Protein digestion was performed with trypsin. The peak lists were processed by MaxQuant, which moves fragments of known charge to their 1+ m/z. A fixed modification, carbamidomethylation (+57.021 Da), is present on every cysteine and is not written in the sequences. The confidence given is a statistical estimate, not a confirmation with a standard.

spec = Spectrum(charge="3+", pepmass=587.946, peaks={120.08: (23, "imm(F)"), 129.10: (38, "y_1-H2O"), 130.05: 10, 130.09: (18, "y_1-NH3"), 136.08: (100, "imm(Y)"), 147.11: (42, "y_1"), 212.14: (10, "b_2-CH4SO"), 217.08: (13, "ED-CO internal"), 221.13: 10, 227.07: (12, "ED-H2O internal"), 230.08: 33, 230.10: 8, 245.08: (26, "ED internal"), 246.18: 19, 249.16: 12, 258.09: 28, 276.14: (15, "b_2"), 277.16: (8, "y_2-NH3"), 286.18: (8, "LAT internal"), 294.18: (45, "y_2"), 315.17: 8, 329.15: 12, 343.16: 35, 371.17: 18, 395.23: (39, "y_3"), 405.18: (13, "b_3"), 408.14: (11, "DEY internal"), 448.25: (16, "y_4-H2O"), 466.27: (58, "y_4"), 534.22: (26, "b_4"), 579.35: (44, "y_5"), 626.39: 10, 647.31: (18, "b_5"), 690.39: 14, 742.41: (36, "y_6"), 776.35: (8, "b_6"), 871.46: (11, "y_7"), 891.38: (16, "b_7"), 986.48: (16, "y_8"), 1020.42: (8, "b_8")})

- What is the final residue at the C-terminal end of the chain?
  K, that is, lysine.

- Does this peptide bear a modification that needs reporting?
  Yes, specifically oxidation on M1.

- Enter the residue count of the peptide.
  A total of 14 residues.

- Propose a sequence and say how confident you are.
  M(+15.99)KEELEDEYLATFK, 99%

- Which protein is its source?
  Sorting nexin-6 isoform X1 (LOC118280197, A0A9R0F2C1, Spodoptera frugiperda), residues 150 to 163; it is shared, with other genes numbering 2.

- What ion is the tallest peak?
  The peak at m/z 136.08 belongs to imm(Y), i.e. the immonium ion of tyrosine.

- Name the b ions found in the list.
  b2, b3, b4, b5, b6, b7 and b8.